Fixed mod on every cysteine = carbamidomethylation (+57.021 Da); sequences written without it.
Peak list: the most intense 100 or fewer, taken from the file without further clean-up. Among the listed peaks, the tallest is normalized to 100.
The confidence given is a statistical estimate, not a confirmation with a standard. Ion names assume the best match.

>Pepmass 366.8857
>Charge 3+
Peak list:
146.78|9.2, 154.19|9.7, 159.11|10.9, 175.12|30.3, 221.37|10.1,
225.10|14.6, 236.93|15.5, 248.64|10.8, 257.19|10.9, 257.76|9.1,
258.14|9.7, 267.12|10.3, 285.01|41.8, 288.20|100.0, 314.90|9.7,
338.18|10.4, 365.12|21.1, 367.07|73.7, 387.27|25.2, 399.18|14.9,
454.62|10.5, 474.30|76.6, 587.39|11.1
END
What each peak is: y(1) 175.12, y(2) 288.20, y(3) 387.27, y(4) 474.30, y(5) 587.39, b(3) 399.18
Hits:
1. NFHLLSVLR (very strong, 99%)
Error: +0.6 ppm; Matched intensity: 47%; Backbone bonds with an ion: 6 of 8; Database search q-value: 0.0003; Source protein: Leucine Rich Pentatricopeptide Repeat homolog (lrpr-1, A0ACB0XK33); Residues: 670-678; Taxon: Caenorhabditis elegans; Residues the ladder does not order: N1-H3

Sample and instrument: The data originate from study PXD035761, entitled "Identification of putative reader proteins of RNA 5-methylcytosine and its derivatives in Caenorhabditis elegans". The sample is from Caenorhabditis elegans. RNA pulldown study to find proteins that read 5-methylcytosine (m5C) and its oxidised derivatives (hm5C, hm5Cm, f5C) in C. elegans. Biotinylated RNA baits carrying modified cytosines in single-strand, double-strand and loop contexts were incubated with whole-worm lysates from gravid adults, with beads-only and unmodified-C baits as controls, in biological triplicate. The sample: material: whole worm lysate, RNA bait pulldown; time: gravid adult; medium: NGM plates with E. coli HB101. The protease used was trypsin. The instrument in this experiment was Q Exactive. Fragment peaks have been charge-reduced to 1+ wherever their charge could be determined.